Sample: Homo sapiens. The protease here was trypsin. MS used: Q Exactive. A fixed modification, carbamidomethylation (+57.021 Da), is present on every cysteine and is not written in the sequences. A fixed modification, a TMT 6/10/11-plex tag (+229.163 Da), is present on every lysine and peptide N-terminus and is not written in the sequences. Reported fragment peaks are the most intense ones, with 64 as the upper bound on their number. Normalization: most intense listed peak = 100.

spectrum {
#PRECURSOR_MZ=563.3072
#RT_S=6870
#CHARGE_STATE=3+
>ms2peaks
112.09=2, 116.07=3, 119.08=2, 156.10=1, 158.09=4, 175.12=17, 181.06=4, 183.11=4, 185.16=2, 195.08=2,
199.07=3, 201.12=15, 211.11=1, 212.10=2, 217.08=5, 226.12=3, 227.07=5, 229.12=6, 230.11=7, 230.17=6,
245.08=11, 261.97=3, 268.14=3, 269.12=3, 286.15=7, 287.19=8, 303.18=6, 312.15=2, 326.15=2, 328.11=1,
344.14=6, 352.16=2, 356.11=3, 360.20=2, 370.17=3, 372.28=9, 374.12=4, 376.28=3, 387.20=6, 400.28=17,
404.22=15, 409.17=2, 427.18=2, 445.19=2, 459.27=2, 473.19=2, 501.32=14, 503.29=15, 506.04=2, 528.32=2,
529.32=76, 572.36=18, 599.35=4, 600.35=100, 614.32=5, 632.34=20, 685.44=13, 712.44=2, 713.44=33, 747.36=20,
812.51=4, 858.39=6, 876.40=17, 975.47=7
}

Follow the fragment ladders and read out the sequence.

Precursor: m/z 563.3072; charge: 3+; neutral mass: 1686.900 Da.

For the y series, read from the C-terminus and start from water plus a proton (19.018):
y1 175.12: +156.10 = R
y2 303.18: +128.06 = Q
y3 404.22: +101.04 = T
y4 503.29: +99.07 = V
y5 632.34: +129.05 = E
y6 747.36: +115.02 = D
y7 876.40: +129.04 = E
y8 975.47: +99.07 = V
End of the y ladder to MH+: 712.44 = a stretch of undetermined residues

For the b series, read from the N-terminus and start from a proton (1.007):
b1 287.19: +286.18 = G with the terminal +229.16
b2 400.28: +113.09 = L/I
b3 529.32: +129.04 = E
b4 600.35: +71.03 = A
b5 713.44: +113.09 = L/I
b6 812.51: +99.07 = V

The spectrum is assigned to GLEAIVEDEVTQR, calculated mass 1686.899 Da. The masses do not tell L from I, so that choice is not read from the ladders.

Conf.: confident, 99%
Fragment matches:
  175.12 y1
  303.18 y2
  404.22 y3
  503.29 y4
  632.34 y5
  747.36 y6
  876.40 y7
  975.47 y8
  287.19 b1
  400.28 b2
  529.32 b3
  600.35 b4
  713.44 b5
  812.51 b6
  158.09 y1-NH3
  286.15 y2-NH3
  387.20 y3-NH3
  614.32 y5-H2O
  858.39 y7-H2O
  372.28 a2
  501.32 a3
  572.36 a4
  685.44 a5
  183.11 int. VT-H2O
  201.12 int. VT
  211.11 int. VE-H2O
  212.10 int. TQ-H2O
  217.08 int. ED-CO
  227.07 int. ED-H2O
  229.12 int. VE
  230.11 int. TQ
  245.08 int. ED
  344.14 int. VED
  356.11 int. EDE-H2O
  374.12 int. EDE
  445.19 int. DEVT
  473.19 int. VEDE
  112.09 Imm-R-NH3
  230.17 tag ion